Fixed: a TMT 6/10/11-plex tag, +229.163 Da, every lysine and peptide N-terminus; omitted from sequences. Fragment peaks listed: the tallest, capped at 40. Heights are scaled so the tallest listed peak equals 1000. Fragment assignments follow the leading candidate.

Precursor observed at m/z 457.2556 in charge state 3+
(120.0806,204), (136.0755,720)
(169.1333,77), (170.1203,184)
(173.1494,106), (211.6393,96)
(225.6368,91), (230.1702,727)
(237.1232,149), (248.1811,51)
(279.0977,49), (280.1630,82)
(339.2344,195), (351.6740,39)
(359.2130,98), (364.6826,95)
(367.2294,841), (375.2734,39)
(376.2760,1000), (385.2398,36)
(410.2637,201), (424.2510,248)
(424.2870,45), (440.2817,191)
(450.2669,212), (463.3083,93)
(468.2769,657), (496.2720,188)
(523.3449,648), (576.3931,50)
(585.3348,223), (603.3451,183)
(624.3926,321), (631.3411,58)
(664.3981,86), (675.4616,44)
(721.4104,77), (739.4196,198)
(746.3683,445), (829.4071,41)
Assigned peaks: Imm-F (120.08) | Imm-Y (136.08) | b(2)-H2O(2+) (225.64) | whole tag (230.17) | internal-YD (279.10) | a(1) (339.23) | b(4)-H2O(2+) (364.68) | b(1) (367.23) | y(1) (376.28) | a(2) (440.28) | b(2)-H2O (450.27) | b(2) (468.28) | y(2) (523.34) | a(3) (603.35) | y(3) (624.39) | b(3) (631.34) | y(4)-H2O (721.41) | y(4) (739.42) | b(4) (746.37) | b(5)-H2O (829.41)
Sequences that fit:
1. HTYDTFK: near certain
Modified residues: only the fixed ones; Calculated monoisotopic mass: 1368.7443 Da; Mass error: +0.5 ppm; Explained intensity: 76%; Bonds covered: 6 of 6; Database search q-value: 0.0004; Stretches of unproven order: none

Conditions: The material is from Canis lupus familiaris. Experimental condition: strain: MDCK-II. Proteins were subjected to digestion with trypsin. The peptides were measured on Orbitrap Fusion Lumos.